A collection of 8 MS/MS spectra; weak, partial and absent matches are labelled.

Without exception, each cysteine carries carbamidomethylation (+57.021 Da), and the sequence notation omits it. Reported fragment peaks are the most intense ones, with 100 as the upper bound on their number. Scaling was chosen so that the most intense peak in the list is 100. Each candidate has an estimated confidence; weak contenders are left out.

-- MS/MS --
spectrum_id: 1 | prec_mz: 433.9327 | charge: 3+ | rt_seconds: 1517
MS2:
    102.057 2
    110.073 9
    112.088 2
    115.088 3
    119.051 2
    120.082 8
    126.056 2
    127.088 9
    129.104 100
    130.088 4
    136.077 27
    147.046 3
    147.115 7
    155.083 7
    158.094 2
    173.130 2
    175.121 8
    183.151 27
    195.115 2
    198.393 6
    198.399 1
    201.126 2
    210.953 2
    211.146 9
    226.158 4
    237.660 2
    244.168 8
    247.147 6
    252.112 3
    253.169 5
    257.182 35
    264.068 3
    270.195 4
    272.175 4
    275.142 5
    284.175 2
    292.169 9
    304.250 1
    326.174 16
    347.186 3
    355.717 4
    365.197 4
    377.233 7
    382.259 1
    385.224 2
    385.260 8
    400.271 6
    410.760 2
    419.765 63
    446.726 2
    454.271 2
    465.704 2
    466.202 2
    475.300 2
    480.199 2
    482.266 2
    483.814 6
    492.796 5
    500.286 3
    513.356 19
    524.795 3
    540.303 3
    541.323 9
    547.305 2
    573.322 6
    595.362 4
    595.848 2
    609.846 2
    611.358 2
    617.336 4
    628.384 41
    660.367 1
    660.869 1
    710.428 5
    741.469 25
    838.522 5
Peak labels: y1 at 147.115, y2 at 244.168, y3 at 400.271, y4 at 513.356, y4^2 at 257.182, y5 at 628.384, y6 at 741.469, y7 at 838.522, y7^2 at 419.765, y8^2 at 483.814, y9^3 at 377.233, y1-H2O at 129.104, y1-NH3 at 130.088, y2-H2O at 226.158, y3-H2O at 382.259, y5-NH3 at 611.358, y7-H2O^2 at 410.760, y8-NH3^2 at 475.300, b4-H2O at 541.323, b6-H2O^2 at 385.224, int(PL-CO) at 183.151, int(PL) at 211.146, int(LR) at 270.195, int(YK) at 292.169, int(PLD) at 326.174, int(KPLD) at 454.271, int(PLDLR) at 595.362, imm. R-NH3 at 112.088, imm. Y at 136.077
Peptide call: (ac)-KYKPLDLRPK (0.85); alternatively K(ac)YKPLDLRPK (0.05); alternatively KYK(ac)PLDLRPK (0.05)
The peaks do not settle the modification site.
Backbone bonds with an ion: 9 of 9
Source protein: Large ribosomal subunit protein uL29 (RPL35, P42766)

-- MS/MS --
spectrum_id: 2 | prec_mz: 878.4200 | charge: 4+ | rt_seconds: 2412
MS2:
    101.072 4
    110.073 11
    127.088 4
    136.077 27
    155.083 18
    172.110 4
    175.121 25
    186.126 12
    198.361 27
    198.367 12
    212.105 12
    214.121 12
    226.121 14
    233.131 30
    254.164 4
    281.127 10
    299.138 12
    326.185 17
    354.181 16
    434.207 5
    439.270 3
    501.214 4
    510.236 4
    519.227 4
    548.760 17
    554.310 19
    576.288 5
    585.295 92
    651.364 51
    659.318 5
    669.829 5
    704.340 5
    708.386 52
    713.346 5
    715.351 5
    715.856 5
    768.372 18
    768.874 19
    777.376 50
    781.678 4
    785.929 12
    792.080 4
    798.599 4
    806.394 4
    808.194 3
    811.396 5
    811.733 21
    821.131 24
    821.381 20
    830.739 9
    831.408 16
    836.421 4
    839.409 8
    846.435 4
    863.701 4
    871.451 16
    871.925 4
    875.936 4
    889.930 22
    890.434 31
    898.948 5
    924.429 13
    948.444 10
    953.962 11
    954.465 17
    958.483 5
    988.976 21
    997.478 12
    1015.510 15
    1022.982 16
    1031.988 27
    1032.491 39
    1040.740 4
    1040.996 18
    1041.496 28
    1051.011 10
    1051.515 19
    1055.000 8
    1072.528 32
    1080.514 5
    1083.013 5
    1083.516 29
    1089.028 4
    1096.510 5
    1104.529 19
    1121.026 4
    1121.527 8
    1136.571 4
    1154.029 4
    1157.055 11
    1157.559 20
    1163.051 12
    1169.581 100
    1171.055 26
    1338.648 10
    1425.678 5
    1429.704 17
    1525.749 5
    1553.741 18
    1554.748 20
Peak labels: y1 at 175.121, y5 at 554.310, y6 at 651.364, y6^2 at 326.185, y7 at 708.386, y8 at 871.451, y9 at 958.483, y10 at 1015.510, y11 at 1072.528, y12 at 1169.581, y12^2 at 585.295, y14 at 1429.704, y14^2 at 715.351, b2 at 254.164, b7 at 846.435, b10 at 1104.529, b12 at 1338.648, b12^2 at 669.829, b13 at 1425.678, b13^2 at 713.346, b14 at 1553.741, b14^2 at 777.376, b16^2 at 889.930, b17^2 at 953.962, b18^2 at 997.478, b19^2 at 1040.996, b21^2 at 1171.055, y12-H2O^2 at 576.288, b13-H2O^2 at 704.340, b14-H2O^2 at 768.372, b19-H2O^2 at 1031.988, b20-H2O^2 at 1080.514, a14 at 1525.749, int(PG-CO) at 127.088, int(PG) at 155.083, int(NP) at 212.105, int(PQ) at 226.121, int(SNP-H2O) at 281.127, int(SNP) at 299.138, int(QPQ) at 354.181, int(PGGSYG) at 519.227, imm. Q at 101.072, imm. H at 110.073, imm. Y at 136.077, y14^2 M+1 at 715.856, b14-H2O^2 M+1 at 768.874, b16^2 M+1 at 890.434, b17^2 M+1 at 954.465, b19-H2O^2 M+1 at 1032.491, b19^2 M+1 at 1041.496, b14 M+1 at 1554.748
Peptide call: RPQLYGMGSNPHSQPQQSSPYPGGSYGPPGPQR selected as M+1 (0.90)
Backbone bonds with an ion: 19 of 32
Source protein: AT-rich interactive domain-containing protein 1B (ARID1B, Q8NFD5)

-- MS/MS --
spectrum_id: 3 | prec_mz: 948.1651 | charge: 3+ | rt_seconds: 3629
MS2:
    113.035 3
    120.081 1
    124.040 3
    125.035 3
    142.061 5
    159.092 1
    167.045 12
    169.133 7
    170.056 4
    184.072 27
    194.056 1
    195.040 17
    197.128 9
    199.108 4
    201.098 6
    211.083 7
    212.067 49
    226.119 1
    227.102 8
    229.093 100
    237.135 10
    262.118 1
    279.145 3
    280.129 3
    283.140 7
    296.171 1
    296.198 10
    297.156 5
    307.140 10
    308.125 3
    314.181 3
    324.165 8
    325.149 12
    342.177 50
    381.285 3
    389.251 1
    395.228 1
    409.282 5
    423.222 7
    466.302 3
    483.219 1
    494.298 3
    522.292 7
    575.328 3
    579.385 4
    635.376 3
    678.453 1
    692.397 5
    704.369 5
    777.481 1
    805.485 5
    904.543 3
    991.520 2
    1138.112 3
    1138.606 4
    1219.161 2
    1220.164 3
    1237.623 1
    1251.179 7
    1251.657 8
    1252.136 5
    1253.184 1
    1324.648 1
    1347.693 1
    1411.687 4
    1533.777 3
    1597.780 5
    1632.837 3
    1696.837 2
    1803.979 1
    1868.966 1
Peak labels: y3 at 389.251, y4 at 575.328, y5 at 704.369, y8 at 991.520, y10 at 1237.623, y11 at 1324.648, y12 at 1411.687, y13 at 1597.780, y14 at 1696.837, y20^2 at 1138.112, b2 at 229.093, b3 at 342.177, y12-CH4SO at 1347.693, y13-CH4SO at 1533.777, y14-CH4SO at 1632.837, b2-H2O at 211.083, b2-NH3 at 212.067, b3-H2O at 324.165, b3-NH3 at 325.149, a2 at 201.098, a3 at 314.181, int(PV-CO) at 169.133, int(PV) at 197.128, int(PE-CO) at 199.108, int(PE) at 227.102, int(PVV) at 296.198, int(PVVI) at 409.282, int(PEPV) at 423.222, int(PVVIG) at 466.302, int(PEPVV) at 522.292, int(PVVIGI) at 579.385, int(PEPVVI) at 635.376, imm. W at 159.092, y20^2 M+1 at 1138.606
Peptide call: NNIPEPVVIGIVWSSVM(ox)STVEWNKK (0.99)
Backbone bonds with an ion: 12 of 24
Source protein: eIF5-mimic protein 2 (BZW1, Q7L1Q6)

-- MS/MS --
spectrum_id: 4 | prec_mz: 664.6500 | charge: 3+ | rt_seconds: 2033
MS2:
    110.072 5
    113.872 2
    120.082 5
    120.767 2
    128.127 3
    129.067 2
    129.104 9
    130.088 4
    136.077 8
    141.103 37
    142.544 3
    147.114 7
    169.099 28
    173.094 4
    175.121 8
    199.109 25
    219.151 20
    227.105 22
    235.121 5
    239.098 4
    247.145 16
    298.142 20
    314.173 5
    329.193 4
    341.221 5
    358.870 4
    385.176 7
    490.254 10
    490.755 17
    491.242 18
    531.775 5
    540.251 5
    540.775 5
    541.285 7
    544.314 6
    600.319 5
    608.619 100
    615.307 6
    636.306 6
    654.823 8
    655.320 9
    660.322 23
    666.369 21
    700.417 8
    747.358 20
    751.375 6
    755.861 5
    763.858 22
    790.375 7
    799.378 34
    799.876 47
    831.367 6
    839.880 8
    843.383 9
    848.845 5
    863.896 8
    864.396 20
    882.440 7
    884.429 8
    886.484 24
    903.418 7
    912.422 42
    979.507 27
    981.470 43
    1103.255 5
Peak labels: y1 at 147.114, y6 at 660.322, y7 at 747.358, y9 at 981.470, y9^2 at 491.242, y14^2 at 763.858, y15^2 at 799.378, y16^2 at 863.896, y17^2 at 912.422, y17^3 at 608.619, b2 at 169.099, y1-H2O at 129.104, y1-NH3 at 130.088, y15-H2O^2 at 790.375, y17-H2O^2 at 903.418, a2 at 141.103, int(APE) at 298.142, int(PEAS) at 385.176, imm. H at 110.072, y15^2 M+1 at 799.876
Peptide call: PAPEASSLEEPHSPETGEK (0.90)
Backbone bonds with an ion: 8 of 18
Source protein: APC membrane recruitment protein 1 (AMER1, Q5JTC6)

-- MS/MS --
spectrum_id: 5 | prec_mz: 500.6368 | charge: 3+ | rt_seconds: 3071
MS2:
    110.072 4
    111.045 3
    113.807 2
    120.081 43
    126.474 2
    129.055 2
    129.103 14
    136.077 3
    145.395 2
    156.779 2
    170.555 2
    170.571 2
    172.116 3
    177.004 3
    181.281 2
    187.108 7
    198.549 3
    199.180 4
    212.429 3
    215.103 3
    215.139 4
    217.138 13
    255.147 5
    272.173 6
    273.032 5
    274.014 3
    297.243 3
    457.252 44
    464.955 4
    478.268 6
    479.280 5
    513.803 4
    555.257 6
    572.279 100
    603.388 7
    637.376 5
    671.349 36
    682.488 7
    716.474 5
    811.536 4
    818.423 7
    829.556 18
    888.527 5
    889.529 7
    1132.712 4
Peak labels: y2 at 272.173, y4 at 457.252, y5 at 572.279, y6 at 671.349, y7 at 818.423, y11^2 at 637.376, b6 at 682.488, b7 at 829.556, y2-NH3 at 255.147, y5-NH3 at 555.257, b7-H2O at 811.536, a2 at 199.180, int(VN(deam)-CO) at 187.108, int(VN(deam)) at 215.103, int(LT) at 215.139, imm. F at 120.081
Peptide call: ILKLTLFVN(deam)GQPR (0.99)
Backbone bonds with an ion: 6 of 12
Source protein: Protein TFG (TFG, Q92734)

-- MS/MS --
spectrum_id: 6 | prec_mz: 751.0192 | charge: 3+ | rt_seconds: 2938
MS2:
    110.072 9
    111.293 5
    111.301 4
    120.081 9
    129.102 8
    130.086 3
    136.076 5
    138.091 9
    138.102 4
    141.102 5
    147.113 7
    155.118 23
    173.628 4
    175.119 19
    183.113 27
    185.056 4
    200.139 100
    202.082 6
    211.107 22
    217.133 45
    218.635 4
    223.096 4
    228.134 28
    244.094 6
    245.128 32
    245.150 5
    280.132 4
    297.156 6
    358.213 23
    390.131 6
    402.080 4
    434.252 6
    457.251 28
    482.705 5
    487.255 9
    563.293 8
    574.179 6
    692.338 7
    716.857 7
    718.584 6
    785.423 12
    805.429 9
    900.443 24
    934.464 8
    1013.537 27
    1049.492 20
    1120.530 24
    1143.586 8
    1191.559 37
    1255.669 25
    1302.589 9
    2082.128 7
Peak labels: y1 at 175.119, y3 at 434.252, y4 at 563.293, y5 at 692.338, y6 at 805.429, y7 at 934.464, y8 at 1049.492, y9 at 1120.530, y10 at 1191.559, y12^2 at 716.857, b2 at 228.134, y11-NH3 at 1302.589, b2-NH3 at 211.107, b3-H2O at 297.156, a2 at 200.139, int(SN) at 202.082, int(NE) at 244.094, int(EEM) at 390.131
Peptide call: NLSNEEMIQAADELEEMKR selected as M+1 (0.90)
Backbone bonds with an ion: 11 of 18
Source protein: Transcription elongation factor A protein-like 1 (TCEAL1, Q15170)

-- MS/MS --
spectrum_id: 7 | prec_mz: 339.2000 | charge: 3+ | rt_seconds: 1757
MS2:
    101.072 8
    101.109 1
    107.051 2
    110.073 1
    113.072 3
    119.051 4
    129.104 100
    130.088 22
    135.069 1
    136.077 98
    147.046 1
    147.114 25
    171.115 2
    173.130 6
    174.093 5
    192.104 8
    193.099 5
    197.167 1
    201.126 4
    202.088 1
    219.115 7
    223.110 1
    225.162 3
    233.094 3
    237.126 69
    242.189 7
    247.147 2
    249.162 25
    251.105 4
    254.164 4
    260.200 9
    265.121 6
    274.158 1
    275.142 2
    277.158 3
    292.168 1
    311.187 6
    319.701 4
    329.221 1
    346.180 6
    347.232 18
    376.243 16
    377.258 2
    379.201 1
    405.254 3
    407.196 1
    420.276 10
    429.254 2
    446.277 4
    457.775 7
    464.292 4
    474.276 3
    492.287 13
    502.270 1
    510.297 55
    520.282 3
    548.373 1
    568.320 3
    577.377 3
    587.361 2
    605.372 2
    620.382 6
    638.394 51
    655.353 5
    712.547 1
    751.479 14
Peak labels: y1 at 147.114, y2 at 260.200, y3 at 347.232, y4 at 510.297, y5 at 638.394, y5^2 at 319.701, y6 at 751.479, y6^2 at 376.243, y7^2 at 457.775, b2 at 265.121, y1-H2O at 129.104, y1-NH3 at 130.088, y2-H2O at 242.189, y3-H2O at 329.221, y4-H2O at 492.287, y5-H2O at 620.382, y5-NH3^2 at 311.187, a2 at 237.126, int(SI-CO) at 173.130, int(SI) at 201.126, int(YS-CO) at 223.110, int(YS-H2O) at 233.094, int(YL-CO) at 249.162, int(YS) at 251.105, int(YL) at 277.158, int(KY) at 292.168, int(KYS) at 379.201, int(YLK) at 405.254, int(YLKY) at 568.320, imm. K at 101.109, imm. Y at 136.077
Peptide call: TYLKYSIK (0.99)
Backbone bonds with an ion: 7 of 7
Source protein: Histone H1.10 (H1-10, Q92522)

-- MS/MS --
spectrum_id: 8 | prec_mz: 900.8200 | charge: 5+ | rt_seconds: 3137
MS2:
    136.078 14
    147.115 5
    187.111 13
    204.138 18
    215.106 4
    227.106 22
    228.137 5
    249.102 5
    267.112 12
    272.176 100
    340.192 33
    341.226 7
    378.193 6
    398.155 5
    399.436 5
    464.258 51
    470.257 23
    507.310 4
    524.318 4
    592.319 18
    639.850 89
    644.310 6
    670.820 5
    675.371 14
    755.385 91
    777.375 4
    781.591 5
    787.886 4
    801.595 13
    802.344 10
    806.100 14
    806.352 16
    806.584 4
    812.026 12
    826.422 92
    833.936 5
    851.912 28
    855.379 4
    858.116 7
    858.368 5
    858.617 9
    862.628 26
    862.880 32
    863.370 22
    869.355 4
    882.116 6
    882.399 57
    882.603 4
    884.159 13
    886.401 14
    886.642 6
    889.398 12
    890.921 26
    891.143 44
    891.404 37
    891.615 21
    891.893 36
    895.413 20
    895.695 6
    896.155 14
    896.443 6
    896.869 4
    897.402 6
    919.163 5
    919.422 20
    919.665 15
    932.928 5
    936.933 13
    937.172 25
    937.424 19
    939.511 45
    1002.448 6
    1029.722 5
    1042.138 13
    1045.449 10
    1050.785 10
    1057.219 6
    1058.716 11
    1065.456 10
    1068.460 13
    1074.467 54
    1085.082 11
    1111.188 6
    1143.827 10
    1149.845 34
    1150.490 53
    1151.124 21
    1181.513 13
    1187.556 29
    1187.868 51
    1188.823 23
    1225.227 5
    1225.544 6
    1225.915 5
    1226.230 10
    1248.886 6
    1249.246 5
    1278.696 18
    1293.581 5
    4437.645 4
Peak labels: y1 at 147.115, y2 at 204.138, y4 at 464.258, y5 at 592.319, y6 at 755.385, y6^2 at 378.193, y7 at 826.422, y8 at 939.511, y8^2 at 470.257, y11 at 1278.696, y11^2 at 639.850, y12^2 at 675.371, b9 at 1068.460, b31^3 at 1187.868, b33^3 at 1249.246, y2-NH3 at 187.111, int(PEI) at 340.192, int(EHM) at 398.155, int(PEIIA) at 524.318, imm. Y at 136.078
Peptide call: IADFGM(ox)CKEHMMDGVTTRTFCGTPDYIAPEIIAYQPYGK (0.60); alternatively IADFGMCKEHM(ox)MDGVTTRTFCGTPDYIAPEIIAYQPYGK (0.15); alternatively IADFGMCKEHMM(ox)DGVTTRTFCGTPDYIAPEIIAYQPYGK (0.15)
The peaks do not settle the modification site.
Source protein: Protein kinase C alpha type (PRKCA, P17252)

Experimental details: Species sampled: Homo sapiens. The sample was digested using trypsin. MS2 fragmentation method: HCD.